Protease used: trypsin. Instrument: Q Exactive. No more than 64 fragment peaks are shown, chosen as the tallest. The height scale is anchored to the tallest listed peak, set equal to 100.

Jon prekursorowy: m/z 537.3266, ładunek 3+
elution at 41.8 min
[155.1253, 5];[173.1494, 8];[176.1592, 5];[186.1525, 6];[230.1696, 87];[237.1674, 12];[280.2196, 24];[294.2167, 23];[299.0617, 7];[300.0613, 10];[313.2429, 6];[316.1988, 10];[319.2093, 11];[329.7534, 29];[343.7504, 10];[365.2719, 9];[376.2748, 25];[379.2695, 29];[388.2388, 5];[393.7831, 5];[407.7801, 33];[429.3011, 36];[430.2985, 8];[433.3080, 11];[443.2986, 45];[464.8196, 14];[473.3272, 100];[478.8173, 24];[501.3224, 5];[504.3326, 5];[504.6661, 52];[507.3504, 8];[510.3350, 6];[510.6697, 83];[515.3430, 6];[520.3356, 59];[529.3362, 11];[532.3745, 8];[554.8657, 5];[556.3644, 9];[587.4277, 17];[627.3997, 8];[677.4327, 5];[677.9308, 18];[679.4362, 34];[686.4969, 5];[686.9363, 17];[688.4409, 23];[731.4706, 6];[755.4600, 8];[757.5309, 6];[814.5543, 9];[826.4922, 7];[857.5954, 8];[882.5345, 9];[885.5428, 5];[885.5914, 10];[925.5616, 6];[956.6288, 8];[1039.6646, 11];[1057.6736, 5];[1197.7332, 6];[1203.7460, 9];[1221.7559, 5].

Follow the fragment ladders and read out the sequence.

The precursor at m/z 537.3266, charge 3+, has a neutral mass of 1608.958 Da.

b ions read from the N-terminal end; the starting point is a proton (1.007):
b1 587.4277: +586.4204 = K(+229.16) with the terminal +229.16
b2 686.4969: +99.0692 = V
b3 757.5309: +71.0340 = A
b4 814.5543: +57.0234 = G
b5 885.5914: +71.0371 = A
b6 956.6288: +71.0374 = A
Mass difference, last b ion to MH+ minus H2O: 635.33 = a gap of unknown composition

Putting the steps together: [TMT6plex]-K[TMT6plex]VAGAA[635.33]. This is not a full sequence.

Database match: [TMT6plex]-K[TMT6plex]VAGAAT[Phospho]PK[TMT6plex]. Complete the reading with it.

T[Phospho]PK[TMT6plex] accounts for the 635.33 gap (calc. 635.325).
Its calculated mass is 1608.957 Da, and the precursor gives 1608.958.

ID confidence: 99%
What each peak is: 376.2748 is y1 | 473.3272 is y2 | 237.1674 is y2(2+) | 587.4277 is b1 | 294.2167 is b1(2+) | 686.4969 is b2 | 343.7504 is b2(2+) | 757.5309 is b3 | 379.2695 is b3(2+) | 814.5543 is b4 | 407.7801 is b4(2+) | 885.5914 is b5 | 443.2986 is b5(2+) | 956.6288 is b6 | 478.8173 is b6(2+) | 556.3644 is y3-H3PO4 | 627.3997 is y4-H3PO4 | 755.4600 is y6-H3PO4 | 826.4922 is y7-H3PO4 | 925.5616 is y8-H3PO4 | 1039.6646 is b7-H3PO4 | 520.3356 is b7-H3PO4(2+) | 857.5954 is a5 | 504.6661 is parent-H3PO4(3+) | 230.1696 is intact tag